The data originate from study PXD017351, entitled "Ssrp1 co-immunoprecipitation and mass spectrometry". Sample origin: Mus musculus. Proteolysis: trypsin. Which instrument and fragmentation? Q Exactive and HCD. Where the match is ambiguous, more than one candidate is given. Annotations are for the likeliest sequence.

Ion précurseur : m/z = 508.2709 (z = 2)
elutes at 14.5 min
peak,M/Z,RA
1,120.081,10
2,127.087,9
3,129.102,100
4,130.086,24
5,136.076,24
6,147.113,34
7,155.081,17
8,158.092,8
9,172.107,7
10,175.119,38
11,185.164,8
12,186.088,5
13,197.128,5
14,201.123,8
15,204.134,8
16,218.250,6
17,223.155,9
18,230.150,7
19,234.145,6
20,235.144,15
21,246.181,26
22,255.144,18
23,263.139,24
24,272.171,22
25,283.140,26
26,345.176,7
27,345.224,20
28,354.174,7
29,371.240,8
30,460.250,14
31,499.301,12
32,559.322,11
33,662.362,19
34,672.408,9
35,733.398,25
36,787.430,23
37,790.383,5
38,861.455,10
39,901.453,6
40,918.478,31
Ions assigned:
127.087  a2
136.076  Imm-Y
155.081  b2
158.092  y1-17
175.119  y1
186.088  int GQ
197.128  int VP
255.144  a3
272.171  y2
283.140  b3
354.174  b4
371.240  y3
499.301  y4
662.362  y5
733.398  y6
861.455  y7
901.453  y8-17
918.478  y8
Call: PGQAYQVPR, probability 0.99
Mods: none; Calculated monoisotopic mass: 1014.5247 Da; Share of listed intensity explained: 43%; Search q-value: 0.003; Protein: 28S rRNA (cytosine-C(5))-methyltransferase (Nsun5, Q8K4F6); Location: 128-136; Species: Mus musculus